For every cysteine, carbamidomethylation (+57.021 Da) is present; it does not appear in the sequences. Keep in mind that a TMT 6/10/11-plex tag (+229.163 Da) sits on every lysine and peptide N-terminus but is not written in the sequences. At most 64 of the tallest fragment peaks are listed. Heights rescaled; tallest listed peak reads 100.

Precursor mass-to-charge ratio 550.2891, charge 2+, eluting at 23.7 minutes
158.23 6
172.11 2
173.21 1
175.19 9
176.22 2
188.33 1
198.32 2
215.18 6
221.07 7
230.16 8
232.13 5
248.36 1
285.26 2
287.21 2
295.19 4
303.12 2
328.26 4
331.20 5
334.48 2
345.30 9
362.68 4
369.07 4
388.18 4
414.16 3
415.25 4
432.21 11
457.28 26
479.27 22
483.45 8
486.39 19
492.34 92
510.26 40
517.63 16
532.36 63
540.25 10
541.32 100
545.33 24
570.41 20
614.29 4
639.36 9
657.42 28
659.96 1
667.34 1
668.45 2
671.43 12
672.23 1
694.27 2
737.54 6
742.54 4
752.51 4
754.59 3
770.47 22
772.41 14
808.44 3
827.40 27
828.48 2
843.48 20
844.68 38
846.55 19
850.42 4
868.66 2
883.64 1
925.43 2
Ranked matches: {"TGS[+79.9663]ISLGR": 0.99}
Modifications: phosphorylation on S3 | Precursor mass error: -0.1 ppm | Matched intensity: 45% | Bonds covered: 7 of 7 | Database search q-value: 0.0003 | Organism: Homo sapiens | Measured neutral mass: 1098.564 Da | Residues the ladder does not order: none
Ions assigned:
158.23 6 y1-NH3
172.11 2 ?
173.21 1 ?
175.19 9 y1
176.22 2 ?
188.33 1 ?
198.32 2 ?
215.18 6 y2-NH3
221.07 7 ?
230.16 8 ?
232.13 5 y2
248.36 1 ?
285.26 2 ?
287.21 2 ?
295.19 4 ?
303.12 2 a1
328.26 4 y3-NH3
331.20 5 b1
334.48 2 ?
345.30 9 y3
362.68 4 ?
369.07 4 ?
388.18 4 b2
414.16 3 y4-H2O
415.25 4 y4-NH3
432.21 11 y4
457.28 26 b3-H3PO4
479.27 22 ?
483.45 8 ?
486.39 19 ?
492.34 92 ?
510.26 40 ?
517.63 16 ?
532.36 63 ?
540.25 10 ?
541.32 100 precursor-H2O++
545.33 24 y5
570.41 20 b4-H3PO4
614.29 4 y6-H3PO4
639.36 9 ?
657.42 28 b5-H3PO4
659.96 1 ?
667.34 1 ?
668.45 2 ?
671.43 12 y7-H3PO4
672.23 1 y7-H3PO4 iso1
694.27 2 ?
737.54 6 b5-H2O
742.54 4 ?
752.51 4 y7-NH3
754.59 3 ?
770.47 22 b6-H3PO4
772.41 14 ?
808.44 3 ?
827.40 27 b7-H3PO4
828.48 2 b7-H3PO4 iso1
843.48 20 ?
844.68 38 ?
846.55 19 ?
850.42 4 b6-H2O
868.66 2 ?
883.64 1 ?
925.43 2 b7

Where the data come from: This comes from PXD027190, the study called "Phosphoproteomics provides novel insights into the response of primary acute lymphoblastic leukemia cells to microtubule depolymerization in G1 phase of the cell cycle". The sample was sourced from Homo sapiens. Recorded for this sample: strain: ALL-5 primary acute lymphoblastic leukemia cells; material: cells (G1 phase, elutriated); health: acute lymphoblastic leukemia; medium: Iscove's Modified Dulbecco's Medium with supplements; extract: phosphopeptide enriched (TiO2 and Fe-NTA). Protease for the digest: trypsin. Which instrument? Orbitrap Fusion Lumos. Fragments were measured at unit resolution, so match them within 0.5 m/z.